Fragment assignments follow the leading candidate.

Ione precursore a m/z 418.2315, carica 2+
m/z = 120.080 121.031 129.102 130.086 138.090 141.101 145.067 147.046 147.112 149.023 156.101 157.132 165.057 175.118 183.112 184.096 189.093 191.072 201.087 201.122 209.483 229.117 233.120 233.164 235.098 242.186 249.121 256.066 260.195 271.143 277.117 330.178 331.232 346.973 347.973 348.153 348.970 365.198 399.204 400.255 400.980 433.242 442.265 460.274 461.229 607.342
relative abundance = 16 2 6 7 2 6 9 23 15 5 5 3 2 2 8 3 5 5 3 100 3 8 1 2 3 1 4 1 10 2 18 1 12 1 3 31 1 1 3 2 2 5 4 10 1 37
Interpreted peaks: 147.112 (y1+); 260.195 (y2+); 331.232 (y3+); 460.274 (y4+); 607.342 (y5+); 229.117 (b2+); 129.102 (y1-H2O+); 130.086 (y1-NH3+); 242.186 (y2-H2O+); 442.265 (y4-H2O+); 201.122 (a2+); 201.087 (EA internal); 249.121 (FE-CO internal); 277.117 (FE internal); 348.153 (FEA internal); 120.080 (immonium F)
Putative peptide: DLFEAIK
Chance of being right: 0.99
Modifications: none; Error: -0.3 ppm; Order not fixed by the main ion series: D1-L2

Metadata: The proteins had been digested by trypsin. Recorded on Q Exactive HF-X.